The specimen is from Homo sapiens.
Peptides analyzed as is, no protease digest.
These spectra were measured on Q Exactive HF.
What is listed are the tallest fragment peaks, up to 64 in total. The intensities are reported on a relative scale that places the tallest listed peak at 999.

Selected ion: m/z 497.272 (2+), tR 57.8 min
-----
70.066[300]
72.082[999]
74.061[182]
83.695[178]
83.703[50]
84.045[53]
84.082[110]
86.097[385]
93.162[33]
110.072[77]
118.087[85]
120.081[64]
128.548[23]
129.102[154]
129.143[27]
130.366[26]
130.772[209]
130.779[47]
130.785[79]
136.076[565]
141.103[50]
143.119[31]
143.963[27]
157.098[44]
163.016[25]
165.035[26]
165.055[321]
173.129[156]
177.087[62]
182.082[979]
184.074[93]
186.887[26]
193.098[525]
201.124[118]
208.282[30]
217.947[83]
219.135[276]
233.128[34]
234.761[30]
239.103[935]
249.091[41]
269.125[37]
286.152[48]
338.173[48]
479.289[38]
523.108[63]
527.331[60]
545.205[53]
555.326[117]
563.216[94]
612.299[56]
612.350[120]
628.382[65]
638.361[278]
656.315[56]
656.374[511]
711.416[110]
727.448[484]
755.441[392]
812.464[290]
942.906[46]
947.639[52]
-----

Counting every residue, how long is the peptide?
Length: 9 residues.

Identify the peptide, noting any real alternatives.
ERVGLTVGY
P(correct): 0.98
Runners-up: none

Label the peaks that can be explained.
72.082 V immonium, 74.061 T immonium, 84.045 E-H2O immonium, 86.097 L/I immonium, 129.102 int(VG-CO), 136.076 Y immonium, 157.098 int(VG), 173.129 int(TV-CO), 182.082 y1, 201.124 int(TV), 239.103 y2, 269.125 b2-NH3, 286.152 b2, 338.173 y3, 527.331 a5, 555.326 b5, 628.382 a6, 638.361 b6-H2O, 656.374 b6, 727.448 a7, 755.441 b7, 812.464 b8

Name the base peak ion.
The signal at m/z 72.082 corresponds to V immonium, namely the immonium ion of valine.